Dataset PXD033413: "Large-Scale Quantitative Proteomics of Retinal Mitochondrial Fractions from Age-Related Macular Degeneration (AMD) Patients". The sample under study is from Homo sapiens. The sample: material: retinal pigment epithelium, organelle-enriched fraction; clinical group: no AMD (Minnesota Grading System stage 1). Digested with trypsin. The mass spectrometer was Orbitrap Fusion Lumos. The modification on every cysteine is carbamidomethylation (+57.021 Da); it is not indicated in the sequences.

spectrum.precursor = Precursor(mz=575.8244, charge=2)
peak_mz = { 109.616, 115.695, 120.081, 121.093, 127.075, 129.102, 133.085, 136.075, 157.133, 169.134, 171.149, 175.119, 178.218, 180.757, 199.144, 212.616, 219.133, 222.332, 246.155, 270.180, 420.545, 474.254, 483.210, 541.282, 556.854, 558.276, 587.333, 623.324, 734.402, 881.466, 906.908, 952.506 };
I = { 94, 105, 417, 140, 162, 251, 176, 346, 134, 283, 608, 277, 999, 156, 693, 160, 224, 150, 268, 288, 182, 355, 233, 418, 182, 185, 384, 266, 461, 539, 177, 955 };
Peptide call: VVAFFIMPAR
ID confidence: near certain, 99%
Not ruled out: n/a
Modified residues: none | Error: -2.3 ppm | Intensity explained: 51% | Precursor neutral mass: 1149.634 Da | Cleavage: one end was not made by the enzyme | Order not shown by the fragments: M7-P8
Peak identities: 120.081 [imm. F] | 171.149 [a2] | 175.119 [y1] | 199.144 [b2] | 246.155 [y2] | 270.180 [b3] | 474.254 [y4] | 587.333 [y5] | 734.402 [y6] | 881.466 [y7] | 952.506 [y8]